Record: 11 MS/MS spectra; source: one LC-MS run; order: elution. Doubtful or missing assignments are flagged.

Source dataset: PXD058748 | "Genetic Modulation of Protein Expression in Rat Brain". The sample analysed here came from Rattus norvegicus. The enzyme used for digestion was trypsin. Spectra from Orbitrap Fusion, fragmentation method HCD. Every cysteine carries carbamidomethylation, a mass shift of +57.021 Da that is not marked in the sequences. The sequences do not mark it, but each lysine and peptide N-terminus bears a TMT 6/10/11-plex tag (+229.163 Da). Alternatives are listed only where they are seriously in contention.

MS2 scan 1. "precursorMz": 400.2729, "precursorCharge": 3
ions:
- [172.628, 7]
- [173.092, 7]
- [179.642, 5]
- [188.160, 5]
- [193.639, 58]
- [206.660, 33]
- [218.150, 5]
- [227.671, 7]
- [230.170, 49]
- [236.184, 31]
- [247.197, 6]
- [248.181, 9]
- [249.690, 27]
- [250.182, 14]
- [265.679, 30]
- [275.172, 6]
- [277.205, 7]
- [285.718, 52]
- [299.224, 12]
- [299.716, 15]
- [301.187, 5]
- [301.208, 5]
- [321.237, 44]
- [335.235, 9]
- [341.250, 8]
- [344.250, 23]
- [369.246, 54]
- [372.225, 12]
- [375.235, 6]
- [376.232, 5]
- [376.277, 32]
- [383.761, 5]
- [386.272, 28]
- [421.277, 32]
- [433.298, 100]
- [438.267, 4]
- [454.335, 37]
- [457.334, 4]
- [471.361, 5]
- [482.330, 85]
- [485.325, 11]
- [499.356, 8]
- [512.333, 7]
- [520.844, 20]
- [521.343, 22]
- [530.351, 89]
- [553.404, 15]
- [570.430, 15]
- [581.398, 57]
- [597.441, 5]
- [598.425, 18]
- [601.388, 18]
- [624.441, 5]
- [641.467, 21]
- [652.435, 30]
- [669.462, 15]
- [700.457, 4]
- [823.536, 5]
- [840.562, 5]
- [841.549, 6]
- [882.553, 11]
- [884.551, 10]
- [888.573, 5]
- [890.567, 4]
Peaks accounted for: none
Proposed peptide: no reliable match

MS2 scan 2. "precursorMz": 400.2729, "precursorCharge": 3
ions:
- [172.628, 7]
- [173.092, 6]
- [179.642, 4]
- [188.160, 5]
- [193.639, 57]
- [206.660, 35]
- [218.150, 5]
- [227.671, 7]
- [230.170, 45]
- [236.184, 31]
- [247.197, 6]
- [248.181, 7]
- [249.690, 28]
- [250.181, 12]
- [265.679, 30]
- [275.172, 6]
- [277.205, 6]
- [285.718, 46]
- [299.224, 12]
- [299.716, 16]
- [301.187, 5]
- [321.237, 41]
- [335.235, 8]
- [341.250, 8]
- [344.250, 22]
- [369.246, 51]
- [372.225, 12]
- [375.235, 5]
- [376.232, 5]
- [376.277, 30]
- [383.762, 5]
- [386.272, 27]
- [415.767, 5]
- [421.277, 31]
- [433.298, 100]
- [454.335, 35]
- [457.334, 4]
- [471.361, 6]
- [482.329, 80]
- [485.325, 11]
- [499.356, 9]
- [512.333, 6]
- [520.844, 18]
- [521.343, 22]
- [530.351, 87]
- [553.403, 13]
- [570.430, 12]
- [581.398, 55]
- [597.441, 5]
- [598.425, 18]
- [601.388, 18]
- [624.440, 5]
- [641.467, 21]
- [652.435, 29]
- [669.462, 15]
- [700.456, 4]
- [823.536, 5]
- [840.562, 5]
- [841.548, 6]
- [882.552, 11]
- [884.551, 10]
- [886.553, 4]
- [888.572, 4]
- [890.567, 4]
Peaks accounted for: none
Proposed peptide: unidentified

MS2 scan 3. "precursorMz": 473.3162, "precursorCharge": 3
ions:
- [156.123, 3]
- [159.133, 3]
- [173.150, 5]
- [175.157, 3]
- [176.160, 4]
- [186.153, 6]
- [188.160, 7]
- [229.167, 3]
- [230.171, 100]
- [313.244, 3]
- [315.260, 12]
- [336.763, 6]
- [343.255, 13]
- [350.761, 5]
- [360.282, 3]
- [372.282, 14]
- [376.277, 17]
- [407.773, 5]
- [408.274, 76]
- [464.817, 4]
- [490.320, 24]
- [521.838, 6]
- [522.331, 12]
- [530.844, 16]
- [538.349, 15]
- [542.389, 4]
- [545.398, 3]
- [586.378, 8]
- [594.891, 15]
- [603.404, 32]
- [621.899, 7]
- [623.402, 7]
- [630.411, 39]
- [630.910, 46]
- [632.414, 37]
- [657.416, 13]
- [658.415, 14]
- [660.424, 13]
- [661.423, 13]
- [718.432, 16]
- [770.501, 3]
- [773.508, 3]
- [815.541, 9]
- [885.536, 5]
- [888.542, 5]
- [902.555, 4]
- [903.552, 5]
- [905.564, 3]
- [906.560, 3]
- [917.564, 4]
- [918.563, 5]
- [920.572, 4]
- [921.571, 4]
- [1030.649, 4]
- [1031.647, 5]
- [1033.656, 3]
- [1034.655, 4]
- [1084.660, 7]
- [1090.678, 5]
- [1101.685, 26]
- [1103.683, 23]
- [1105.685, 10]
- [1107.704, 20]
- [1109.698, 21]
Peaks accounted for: y1 +K = 376.277, y4 +AGV = 603.404, y5 +D = 718.432, y6++ +K = 538.349, b1 +L = 343.255, b2++ +K = 350.761, b3 +D = 815.541, b3++ = 408.274, b6++ +AGV = 521.838, y4-NH3 = 586.378, a1 = 315.260, cleaved tag = 230.171
Proposed peptide: LKDAGVK (possible)

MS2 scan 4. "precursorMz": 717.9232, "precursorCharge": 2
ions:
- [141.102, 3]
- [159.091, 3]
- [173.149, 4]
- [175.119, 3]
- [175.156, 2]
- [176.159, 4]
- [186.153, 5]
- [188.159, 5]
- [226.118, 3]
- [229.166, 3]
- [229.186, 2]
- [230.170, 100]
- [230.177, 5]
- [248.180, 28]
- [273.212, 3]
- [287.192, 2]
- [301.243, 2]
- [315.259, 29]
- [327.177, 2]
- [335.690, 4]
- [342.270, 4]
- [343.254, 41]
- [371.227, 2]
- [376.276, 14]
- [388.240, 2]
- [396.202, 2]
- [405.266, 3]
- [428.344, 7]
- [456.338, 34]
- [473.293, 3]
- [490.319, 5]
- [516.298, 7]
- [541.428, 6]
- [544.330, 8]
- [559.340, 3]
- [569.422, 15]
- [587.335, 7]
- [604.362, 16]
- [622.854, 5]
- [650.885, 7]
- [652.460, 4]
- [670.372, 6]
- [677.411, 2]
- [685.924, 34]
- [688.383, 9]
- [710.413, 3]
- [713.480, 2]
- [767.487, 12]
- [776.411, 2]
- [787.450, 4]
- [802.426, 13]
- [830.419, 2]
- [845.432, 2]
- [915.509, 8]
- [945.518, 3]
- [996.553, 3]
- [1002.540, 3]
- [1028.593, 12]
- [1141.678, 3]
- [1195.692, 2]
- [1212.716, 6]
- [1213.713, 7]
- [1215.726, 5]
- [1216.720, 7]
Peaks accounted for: y1 +K = 376.276, y2 +N = 490.319, y3 +N = 604.362, b1 +I = 343.254, b2 +L = 456.338, b3 +L = 569.422, y2-NH3 = 473.293, y3-NH3 = 587.335, y5-CH4SO = 802.426, y6-CH4SO = 915.509, y7-CH4SO = 1028.593, b4-CH4SO = 652.460, b5-CH4SO = 767.487, a1 = 315.259, a2 = 428.344, a3 = 541.428, prec-CH4SO++ = 685.924, cleaved tag = 230.170
Proposed peptide: ILLM[Oxidation]DNNK (likely)

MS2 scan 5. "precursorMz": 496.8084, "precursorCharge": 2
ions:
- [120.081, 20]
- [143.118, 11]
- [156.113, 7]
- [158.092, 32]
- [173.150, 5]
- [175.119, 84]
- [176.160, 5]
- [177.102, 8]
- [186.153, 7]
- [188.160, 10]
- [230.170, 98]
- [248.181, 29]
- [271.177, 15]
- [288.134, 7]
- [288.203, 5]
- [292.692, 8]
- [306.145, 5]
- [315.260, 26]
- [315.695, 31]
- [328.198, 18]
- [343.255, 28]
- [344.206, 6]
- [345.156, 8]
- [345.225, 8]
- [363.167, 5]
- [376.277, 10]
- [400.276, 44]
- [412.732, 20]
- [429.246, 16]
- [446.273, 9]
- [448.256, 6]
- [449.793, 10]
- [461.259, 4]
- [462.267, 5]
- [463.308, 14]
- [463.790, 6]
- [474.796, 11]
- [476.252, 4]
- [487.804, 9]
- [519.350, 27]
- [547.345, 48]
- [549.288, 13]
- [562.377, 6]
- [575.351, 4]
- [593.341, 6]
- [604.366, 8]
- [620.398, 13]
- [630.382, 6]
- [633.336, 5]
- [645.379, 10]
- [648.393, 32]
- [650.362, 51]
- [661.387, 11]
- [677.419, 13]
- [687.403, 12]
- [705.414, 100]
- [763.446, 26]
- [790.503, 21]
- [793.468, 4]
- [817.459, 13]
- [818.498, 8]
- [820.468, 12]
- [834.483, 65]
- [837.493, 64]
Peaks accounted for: y1 +R = 175.119, y2 +L = 288.203, y3 +G = 345.225, y4 +T = 446.273, y5 +F = 593.341, y6 +G = 650.362, b1 +L = 343.255, b2 +G = 400.276, b3 +F = 547.345, b4 +T = 648.393, b5 +G = 705.414, b6 +L = 818.498, y1-NH3 = 158.092, y2-NH3 = 271.177, y3-NH3 = 328.198, y4-NH3 = 429.246, y6-NH3 = 633.336, b4-H2O = 630.382, b5-H2O = 687.403, a1 = 315.260, a3 = 519.350, a4 = 620.398, a5 = 677.419, a6 = 790.503, prec-H2O++ = 487.804, int(GFT-H2O) = 288.134, int(GFT) = 306.145, int(GFTG) = 363.167, imm F = 120.081, cleaved tag = 230.170
Proposed peptide: LGFTGLR (probable)
Share of listed intensity explained: 63%
Bonds covered: 6 of 6
From protein: Chronophin (Pdxp, Q8VD52)
Order taken from the database: none

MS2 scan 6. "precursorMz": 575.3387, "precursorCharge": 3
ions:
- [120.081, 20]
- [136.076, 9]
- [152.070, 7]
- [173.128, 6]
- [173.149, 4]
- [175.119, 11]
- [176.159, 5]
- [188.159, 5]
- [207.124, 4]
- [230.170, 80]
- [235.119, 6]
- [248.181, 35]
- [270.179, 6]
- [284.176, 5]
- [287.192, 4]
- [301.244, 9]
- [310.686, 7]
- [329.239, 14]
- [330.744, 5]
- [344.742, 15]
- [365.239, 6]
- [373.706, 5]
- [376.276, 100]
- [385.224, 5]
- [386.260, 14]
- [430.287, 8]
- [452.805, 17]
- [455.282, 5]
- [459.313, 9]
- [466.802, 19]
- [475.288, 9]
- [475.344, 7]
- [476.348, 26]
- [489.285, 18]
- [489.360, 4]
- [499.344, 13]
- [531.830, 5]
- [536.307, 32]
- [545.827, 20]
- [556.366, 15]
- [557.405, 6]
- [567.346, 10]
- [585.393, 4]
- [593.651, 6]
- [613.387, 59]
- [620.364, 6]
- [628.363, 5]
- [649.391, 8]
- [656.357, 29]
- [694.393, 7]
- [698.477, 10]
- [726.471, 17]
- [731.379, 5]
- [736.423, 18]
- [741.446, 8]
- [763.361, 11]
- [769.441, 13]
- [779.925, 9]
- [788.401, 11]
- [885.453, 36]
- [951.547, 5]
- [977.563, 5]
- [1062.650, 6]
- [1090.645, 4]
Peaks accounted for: y1 +R = 175.119, y8 = 731.379, y9 +G = 788.401, y10 +P = 885.453, b1 +G = 287.192, b2 +V = 386.260, b3 +I = 499.344, b4 +N = 613.387, b5 +I = 726.471, b9-H2O = 1062.650, a4 = 585.393, a5 = 698.477, cleaved tag = 230.170
Proposed peptide: GVINIIPGSGGVAGQR (confident)
Share of listed intensity explained: 30%
Bonds covered: 9 of 15
From protein: 10-formyltetrahydrofolate dehydrogenase (Aldh1l2, A0A8I5ZRH3)
Order taken from the database: S9-Q15

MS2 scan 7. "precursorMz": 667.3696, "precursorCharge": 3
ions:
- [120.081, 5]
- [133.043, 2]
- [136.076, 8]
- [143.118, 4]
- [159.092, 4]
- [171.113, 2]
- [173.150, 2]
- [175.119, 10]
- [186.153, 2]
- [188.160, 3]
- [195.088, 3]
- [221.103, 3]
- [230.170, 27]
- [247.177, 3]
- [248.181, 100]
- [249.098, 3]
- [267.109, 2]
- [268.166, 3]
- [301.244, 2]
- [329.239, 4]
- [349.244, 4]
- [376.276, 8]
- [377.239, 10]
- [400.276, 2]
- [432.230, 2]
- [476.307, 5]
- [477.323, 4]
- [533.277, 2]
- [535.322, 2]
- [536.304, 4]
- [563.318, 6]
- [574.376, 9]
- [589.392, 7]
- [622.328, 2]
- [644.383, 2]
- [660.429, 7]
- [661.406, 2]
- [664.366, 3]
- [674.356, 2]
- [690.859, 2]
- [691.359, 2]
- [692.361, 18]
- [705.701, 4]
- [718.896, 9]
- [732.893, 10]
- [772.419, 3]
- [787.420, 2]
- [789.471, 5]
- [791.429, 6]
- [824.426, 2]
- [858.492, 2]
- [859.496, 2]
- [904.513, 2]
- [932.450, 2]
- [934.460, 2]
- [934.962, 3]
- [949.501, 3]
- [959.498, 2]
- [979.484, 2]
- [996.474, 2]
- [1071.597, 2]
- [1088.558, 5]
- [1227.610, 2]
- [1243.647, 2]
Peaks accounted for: y1 +K = 376.276, y2 +T = 477.323, y3 +P = 574.376, y4 +S = 661.406, b1 +V = 329.239, b2 +F = 476.307, b3 +L = 589.392, b4 +A = 660.429, b5 +E = 789.471, b6 +C = 949.501, y4-NH3 = 644.383, a1 = 301.244, imm F = 120.081, imm C(cam) = 133.043, imm Y = 136.076, cleaved tag = 230.170
Proposed peptide: VFLAECYNLSPTK (confident)
Share of listed intensity explained: 27%
Bonds covered: 10 of 12
From protein: NT-3 growth factor receptor (Ntrk3, Q03351)
Order taken from the database: Y7-L9

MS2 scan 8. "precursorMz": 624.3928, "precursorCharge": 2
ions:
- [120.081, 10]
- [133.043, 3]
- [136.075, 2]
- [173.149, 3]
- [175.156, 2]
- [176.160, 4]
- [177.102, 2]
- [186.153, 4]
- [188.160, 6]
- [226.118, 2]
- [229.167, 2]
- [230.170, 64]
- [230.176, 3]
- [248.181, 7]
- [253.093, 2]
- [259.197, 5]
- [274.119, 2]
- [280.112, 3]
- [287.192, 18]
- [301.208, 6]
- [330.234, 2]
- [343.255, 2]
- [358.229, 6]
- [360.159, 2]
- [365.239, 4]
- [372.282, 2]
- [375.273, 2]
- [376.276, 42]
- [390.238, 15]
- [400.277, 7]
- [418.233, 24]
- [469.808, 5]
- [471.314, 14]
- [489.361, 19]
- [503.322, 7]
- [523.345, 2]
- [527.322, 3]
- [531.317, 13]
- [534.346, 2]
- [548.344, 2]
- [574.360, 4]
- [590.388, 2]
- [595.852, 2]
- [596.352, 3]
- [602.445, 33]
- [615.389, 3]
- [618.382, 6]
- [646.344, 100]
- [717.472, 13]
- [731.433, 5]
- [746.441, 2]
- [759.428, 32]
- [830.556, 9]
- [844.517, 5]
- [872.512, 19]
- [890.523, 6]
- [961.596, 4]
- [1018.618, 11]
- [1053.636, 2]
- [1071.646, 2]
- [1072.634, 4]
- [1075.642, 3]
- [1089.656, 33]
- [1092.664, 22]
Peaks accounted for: y1 +K = 376.276, y2 +L = 489.361, y3 +L = 602.445, y4 +D = 717.472, y5 +L = 830.556, y6 +M = 961.596, b1 +G = 287.192, b2 +M = 418.233, b3 +L = 531.317, b4 +D = 646.344, b5 +L = 759.428, b6 +L = 872.512, a1 = 259.197, a2 = 390.238, a3 = 503.322, a5 = 731.433, a6 = 844.517, prec-H2O++ = 615.389, int(MLD) = 360.159, cleaved tag = 230.170
Proposed peptide: GMLDLLK (probable)
Share of listed intensity explained: 67%
Bonds covered: 6 of 6
From protein: MAP kinase-activating death domain protein (Madd, O08873)
Order taken from the database: none

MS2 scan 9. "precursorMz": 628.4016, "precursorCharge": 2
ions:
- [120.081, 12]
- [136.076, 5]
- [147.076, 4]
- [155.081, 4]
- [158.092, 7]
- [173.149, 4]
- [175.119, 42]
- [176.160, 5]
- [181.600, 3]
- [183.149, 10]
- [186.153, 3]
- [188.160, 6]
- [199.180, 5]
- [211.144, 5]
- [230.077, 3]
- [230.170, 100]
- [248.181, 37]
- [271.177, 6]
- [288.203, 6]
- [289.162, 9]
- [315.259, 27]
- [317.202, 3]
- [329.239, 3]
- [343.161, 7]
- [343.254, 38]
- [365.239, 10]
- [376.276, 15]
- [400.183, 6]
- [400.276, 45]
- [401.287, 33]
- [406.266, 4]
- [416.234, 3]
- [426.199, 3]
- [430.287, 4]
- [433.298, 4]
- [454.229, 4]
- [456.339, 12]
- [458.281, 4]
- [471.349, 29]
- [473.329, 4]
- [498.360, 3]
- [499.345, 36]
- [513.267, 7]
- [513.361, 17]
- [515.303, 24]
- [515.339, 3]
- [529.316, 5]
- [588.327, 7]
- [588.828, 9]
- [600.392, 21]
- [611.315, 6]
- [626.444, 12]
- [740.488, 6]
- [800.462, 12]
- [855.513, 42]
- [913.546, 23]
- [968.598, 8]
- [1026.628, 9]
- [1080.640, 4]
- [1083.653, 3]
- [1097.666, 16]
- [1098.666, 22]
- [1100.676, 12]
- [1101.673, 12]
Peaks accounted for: y1 +R = 175.119, y2 +L = 288.203, y8 = 913.546, b1 +I = 343.254, b2 +G = 400.276, b3 +I = 513.361, b4 +L = 626.444, b7 +DIN = 968.598, y1-NH3 = 158.092, y2-NH3 = 271.177, a1 = 315.259, int(DIN) = 343.161, cleaved tag = 230.170
Proposed peptide: IGILDINLR (likely); or IGILDNILR (unlikely)

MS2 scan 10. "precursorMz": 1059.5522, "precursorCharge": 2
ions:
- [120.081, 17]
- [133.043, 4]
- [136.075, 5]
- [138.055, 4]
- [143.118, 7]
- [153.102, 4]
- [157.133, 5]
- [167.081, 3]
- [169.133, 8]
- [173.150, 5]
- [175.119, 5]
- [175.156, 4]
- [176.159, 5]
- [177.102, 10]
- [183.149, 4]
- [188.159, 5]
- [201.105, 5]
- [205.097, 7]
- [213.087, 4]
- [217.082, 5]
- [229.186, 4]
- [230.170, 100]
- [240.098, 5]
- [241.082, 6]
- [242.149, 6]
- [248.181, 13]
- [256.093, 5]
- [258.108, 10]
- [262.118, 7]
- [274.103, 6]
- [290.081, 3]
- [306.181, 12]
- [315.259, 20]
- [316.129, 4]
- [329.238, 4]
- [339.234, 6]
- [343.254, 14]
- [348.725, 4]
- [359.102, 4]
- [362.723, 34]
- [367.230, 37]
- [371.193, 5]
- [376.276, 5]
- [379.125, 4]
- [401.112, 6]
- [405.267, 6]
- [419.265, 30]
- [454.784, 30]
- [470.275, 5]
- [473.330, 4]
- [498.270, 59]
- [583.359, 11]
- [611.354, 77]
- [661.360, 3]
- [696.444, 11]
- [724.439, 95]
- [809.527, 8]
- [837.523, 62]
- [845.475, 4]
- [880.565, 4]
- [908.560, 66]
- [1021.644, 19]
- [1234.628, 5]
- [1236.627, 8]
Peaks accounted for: b1 +H = 367.230, b2 +M = 498.270, b3 +L = 611.354, b4 +L = 724.439, b5 +L = 837.523, b6 +A = 908.560, b7 +I = 1021.644, y3-H2O = 242.149, a1 = 339.234, a2 = 470.275, a3 = 583.359, a4 = 696.444, a5 = 809.527, a6 = 880.565, int(GF-CO) = 177.102, int(GF) = 205.097, int(SE) = 217.082, int(QE-H2O) = 240.098, int(SEG-H2O) = 256.093, int(QE) = 258.108, int(GFG) = 262.118, int(SEG) = 274.103, int(EC) = 290.081, int(IQE) = 371.193, imm F = 120.081, imm C(cam) = 133.043, cleaved tag = 230.170
Proposed peptide: HMLLLAIQECSEGFGLA (likely)

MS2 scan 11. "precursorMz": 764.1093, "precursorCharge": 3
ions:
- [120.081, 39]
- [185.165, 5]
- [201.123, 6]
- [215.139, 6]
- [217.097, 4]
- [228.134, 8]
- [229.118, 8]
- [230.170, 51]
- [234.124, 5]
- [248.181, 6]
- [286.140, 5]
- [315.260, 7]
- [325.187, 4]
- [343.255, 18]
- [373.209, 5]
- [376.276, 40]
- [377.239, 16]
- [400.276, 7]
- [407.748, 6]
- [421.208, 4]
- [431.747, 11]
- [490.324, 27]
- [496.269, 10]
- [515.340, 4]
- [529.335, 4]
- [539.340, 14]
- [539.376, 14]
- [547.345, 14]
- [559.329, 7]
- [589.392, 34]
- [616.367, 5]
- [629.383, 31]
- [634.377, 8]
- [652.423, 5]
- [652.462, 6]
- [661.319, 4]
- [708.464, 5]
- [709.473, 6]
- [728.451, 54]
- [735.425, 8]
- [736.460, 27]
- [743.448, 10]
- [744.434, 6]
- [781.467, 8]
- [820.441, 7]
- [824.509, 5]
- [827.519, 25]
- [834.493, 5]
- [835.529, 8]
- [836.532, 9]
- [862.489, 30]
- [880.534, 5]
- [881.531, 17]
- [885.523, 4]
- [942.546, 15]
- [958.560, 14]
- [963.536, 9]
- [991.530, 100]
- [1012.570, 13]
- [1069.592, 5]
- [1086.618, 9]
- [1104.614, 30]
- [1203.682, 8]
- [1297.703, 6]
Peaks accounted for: y1 +K = 376.276, y2 +Y = 539.340, y3 +L = 652.423, y4 +E = 781.467, y5 +V = 880.534, b1 +L = 343.255, b3 +PV = 539.376, b4 +L = 652.462, b6 +GD = 824.509, b7 +G = 881.531, b8 +M = 1012.570, b11 +LGD = 1297.703, a1 = 315.260, cleaved tag = 230.170
Proposed peptide: LPVLGDGMLGDLVELYK (confident)
Share of listed intensity explained: 23%
Bonds covered: 12 of 16
From protein: Integrator complex subunit 7 (Ints7, A0ABK0LTG8)
Order taken from the database: P2-V3, G5-D6, L9-D11